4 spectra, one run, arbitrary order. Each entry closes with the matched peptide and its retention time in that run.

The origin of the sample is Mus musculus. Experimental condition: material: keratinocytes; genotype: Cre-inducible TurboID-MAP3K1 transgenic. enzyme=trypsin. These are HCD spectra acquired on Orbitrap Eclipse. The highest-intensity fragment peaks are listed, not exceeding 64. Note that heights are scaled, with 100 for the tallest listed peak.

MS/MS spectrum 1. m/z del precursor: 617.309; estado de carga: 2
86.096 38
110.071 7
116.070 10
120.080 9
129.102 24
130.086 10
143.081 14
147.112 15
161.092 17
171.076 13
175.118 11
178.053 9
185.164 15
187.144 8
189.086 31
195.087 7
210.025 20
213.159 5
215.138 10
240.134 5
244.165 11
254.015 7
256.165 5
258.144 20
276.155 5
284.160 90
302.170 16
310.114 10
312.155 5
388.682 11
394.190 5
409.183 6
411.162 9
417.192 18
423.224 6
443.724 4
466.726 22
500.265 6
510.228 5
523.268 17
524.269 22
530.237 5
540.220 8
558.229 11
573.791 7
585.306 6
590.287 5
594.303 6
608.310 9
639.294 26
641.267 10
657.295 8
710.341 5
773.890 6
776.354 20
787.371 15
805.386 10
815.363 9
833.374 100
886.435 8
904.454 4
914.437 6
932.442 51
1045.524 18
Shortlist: {"STLVGHDTFT(fo)K": "probable"}
What each peak is:
- imm L/I, 86.096
- imm H, 110.071
- imm F, 120.080
- y1-H2O, 129.102
- y1-NH3, 130.086
- y1, 147.112
- a2, 161.092
- b2-H2O, 171.076
- internal-LV-CO, 185.164
- internal-TL-CO, 187.144
- b2, 189.086
- internal-GH, 195.087
- internal-LV, 213.159
- internal-TL, 215.138
- y2-H2O, 258.144
- y2, 276.155
- b3-H2O, 284.160
- b3, 302.170
- internal-GHD, 310.114
- y6^2, 388.682
- internal-VGHD, 409.183
- internal-GHDT, 411.162
- y7^2, 417.192
- y3, 423.224
- y8^2, 466.726
- y9^2, 523.268
- y4, 524.269
- y10^2, 573.791
- y5, 639.294
- b7, 710.341
- y6, 776.354
- y7-H2O, 815.363
- y7, 833.374
- y8-H2O, 914.437
- y8, 932.442
- y9, 1045.524
Eluted at 26.7 min

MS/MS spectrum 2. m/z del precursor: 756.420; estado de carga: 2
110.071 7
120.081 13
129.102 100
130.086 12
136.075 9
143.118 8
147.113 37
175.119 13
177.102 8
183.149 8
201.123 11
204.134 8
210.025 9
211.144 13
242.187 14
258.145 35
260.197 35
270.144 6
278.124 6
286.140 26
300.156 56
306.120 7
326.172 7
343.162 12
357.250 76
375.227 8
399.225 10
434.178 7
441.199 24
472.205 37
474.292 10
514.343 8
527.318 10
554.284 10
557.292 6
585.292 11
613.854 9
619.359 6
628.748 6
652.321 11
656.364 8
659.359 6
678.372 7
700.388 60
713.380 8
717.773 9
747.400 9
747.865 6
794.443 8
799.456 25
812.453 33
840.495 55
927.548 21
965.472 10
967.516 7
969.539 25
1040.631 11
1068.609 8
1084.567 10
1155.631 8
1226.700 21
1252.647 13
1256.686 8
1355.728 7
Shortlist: {"(cam)-VEGEIKVPEVDIK": "probable"}
What each peak is:
- a1, 129.102
- y1-NH3, 130.086
- y1, 147.113
- y2-H2O, 242.187
- a2, 258.145
- y2, 260.197
- b2, 286.140
- internal-GEI, 300.156
- internal-VPE, 326.172
- b3, 343.162
- y3, 375.227
- internal-PEVD, 441.199
- b4, 472.205
- y4, 474.292
- internal-PEVDI, 554.284
- a5, 557.292
- b5, 585.292
- y11^2, 613.854
- y12^2, 678.372
- y6, 700.388
- b6, 713.380
- b7-H2O, 794.443
- y7, 799.456
- b7, 812.453
- y8, 927.548
- y9, 1040.631
- y11, 1226.700
- b11, 1252.647
- y12, 1355.728
Eluted at 38.0 min

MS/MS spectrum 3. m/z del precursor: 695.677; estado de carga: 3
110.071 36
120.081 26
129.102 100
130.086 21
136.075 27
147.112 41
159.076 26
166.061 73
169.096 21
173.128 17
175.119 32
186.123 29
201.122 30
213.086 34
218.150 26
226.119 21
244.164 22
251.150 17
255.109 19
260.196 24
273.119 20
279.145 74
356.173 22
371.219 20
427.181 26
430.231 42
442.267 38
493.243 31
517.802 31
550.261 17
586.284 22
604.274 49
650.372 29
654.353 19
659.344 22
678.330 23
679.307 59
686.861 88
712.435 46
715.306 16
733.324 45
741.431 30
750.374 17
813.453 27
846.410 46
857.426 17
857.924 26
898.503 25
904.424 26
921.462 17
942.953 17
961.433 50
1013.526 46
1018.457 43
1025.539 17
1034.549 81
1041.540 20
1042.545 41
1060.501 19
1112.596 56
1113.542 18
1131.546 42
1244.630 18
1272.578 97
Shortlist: {"GTNVDVKVPDVDLEC(pam)PDAK": "probable"}
What each peak is:
- y1-H2O, 129.102
- y1-NH3, 130.086
- y1, 147.112
- b2, 159.076
- y2-NH3, 201.122
- y2, 218.150
- b3-H2O, 255.109
- b3, 273.119
- internal-PDVD, 427.181
- y4, 430.231
- internal-VDVK, 442.267
- b6, 586.284
- y5, 604.274
- y6-H2O, 715.306
- y6, 733.324
- y13^2, 750.374
- b8, 813.453
- y7, 846.410
- y15^2, 857.426
- y15^2+i, 857.924
- y8, 961.433
- b10, 1025.539
- y9, 1060.501
- y11, 1272.578
Eluted at 39.2 min

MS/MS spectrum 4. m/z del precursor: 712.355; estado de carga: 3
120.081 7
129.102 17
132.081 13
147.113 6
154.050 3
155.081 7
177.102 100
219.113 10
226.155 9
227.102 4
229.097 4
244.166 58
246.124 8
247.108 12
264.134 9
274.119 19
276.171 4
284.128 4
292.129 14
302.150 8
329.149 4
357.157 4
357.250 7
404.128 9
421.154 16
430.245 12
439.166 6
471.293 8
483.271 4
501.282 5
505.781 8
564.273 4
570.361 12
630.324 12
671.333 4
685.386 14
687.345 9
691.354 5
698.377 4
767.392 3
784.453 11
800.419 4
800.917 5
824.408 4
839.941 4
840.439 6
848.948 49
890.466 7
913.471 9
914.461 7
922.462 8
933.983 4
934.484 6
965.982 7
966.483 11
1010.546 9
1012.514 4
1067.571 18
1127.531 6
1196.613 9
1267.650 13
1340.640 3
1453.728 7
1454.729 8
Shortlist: {"(cam)-FSM(ox)PGFKAEGPEVDVNLPK": "probable"}
What each peak is:
- imm F, 120.081
- y1-H2O, 129.102
- y1, 147.113
- internal-PG, 155.081
- a1, 177.102
- y2-H2O, 226.155
- internal-PE, 227.102
- y2, 244.166
- a2, 264.134
- b2-H2O, 274.119
- internal-FK, 276.171
- b2, 292.129
- internal-PGF, 302.150
- y3, 357.250
- b3-H2O, 421.154
- internal-PGFK, 430.245
- b3, 439.166
- y4, 471.293
- internal-PGFKA, 501.282
- y9^2, 505.781
- y5, 570.361
- internal-PGFKAE, 630.324
- y6, 685.386
- y13^2, 698.377
- y7, 784.453
- y15^2, 800.419
- y15^2+i, 800.917
- y16-H2O^2, 839.941
- y16-NH3^2, 840.439
- y16^2, 848.948
- y17-CH4SO^2, 890.466
- y17-H2O^2, 913.471
- y17^2, 922.462
- y18-CH4SO^2, 933.983
- y18-CH4SO^2+i, 934.484
- y18^2, 965.982
- y18^2+i, 966.483
- y9, 1010.546
- y10, 1067.571
- y11, 1196.613
- y12, 1267.650
Eluted at 41.9 min